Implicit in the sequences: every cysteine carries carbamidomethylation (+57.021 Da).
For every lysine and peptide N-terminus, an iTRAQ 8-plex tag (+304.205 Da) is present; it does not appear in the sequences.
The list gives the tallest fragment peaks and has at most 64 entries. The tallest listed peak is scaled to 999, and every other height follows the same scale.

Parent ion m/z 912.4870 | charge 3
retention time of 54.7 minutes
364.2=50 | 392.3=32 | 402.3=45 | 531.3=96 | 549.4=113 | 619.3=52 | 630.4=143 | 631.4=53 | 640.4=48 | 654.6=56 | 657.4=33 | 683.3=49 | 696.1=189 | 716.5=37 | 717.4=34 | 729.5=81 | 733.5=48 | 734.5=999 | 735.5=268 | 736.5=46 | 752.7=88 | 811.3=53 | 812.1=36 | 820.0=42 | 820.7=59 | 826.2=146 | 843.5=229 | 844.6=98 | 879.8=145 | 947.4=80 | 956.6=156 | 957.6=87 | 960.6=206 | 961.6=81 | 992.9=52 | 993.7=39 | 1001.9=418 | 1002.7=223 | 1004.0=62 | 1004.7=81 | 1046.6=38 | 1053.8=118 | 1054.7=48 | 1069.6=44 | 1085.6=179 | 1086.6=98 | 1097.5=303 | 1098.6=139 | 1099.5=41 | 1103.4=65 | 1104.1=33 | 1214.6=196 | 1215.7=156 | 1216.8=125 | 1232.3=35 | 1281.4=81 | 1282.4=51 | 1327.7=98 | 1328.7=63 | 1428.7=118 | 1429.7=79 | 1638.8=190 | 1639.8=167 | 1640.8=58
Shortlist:
1. SINDPEHPLTLEELNVVEQVR | 0.99
Theoretical neutral mass: 2734.4444 Da
Intensity explained: 81%
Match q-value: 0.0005
Labelled peaks: {"a1": 364.2, "b1": 392.3, "y3": 402.3, "y4": 531.3, "b7²⁺": 549.4, "b3": 619.3, "y5": 630.4, "y5+i": 631.4, "b9²⁺": 654.6, "b10-H2O²⁺": 696.1, "b4-H2O": 716.5, "y6": 729.5, "b4": 734.5, "b4+i": 735.5, "b11-H2O²⁺": 752.7, "y14²⁺": 820.0, "b12²⁺": 826.2, "y7": 843.5, "y7+i": 844.6, "b14²⁺": 947.4, "y8": 956.6, "y8+i": 957.6, "b6": 960.6, "b6+i": 961.6, "y17²⁺": 1001.9, "b16²⁺": 1053.8, "a7": 1069.6, "y9": 1085.6, "y9+i": 1086.6, "b7": 1097.5, "b7+i": 1098.6, "b17²⁺": 1103.4, "y10": 1214.6, "y10+i": 1215.7, "b20²⁺": 1281.4, "y11": 1327.7, "y11+i": 1328.7, "y12": 1428.7, "y12+i": 1429.7, "y14": 1638.8, "y14+i": 1639.8}

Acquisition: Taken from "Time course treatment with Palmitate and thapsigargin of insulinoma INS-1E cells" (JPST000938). Sample source (organism): Rattus rattus. Conditions of this sample: material: INS-1E insulinoma cells; strain: INS-1E. Proteolysis was carried out with trypsin. Setup: LTQ Orbitrap Velos, CID. Fragment m/z values are accurate only to about 0.5.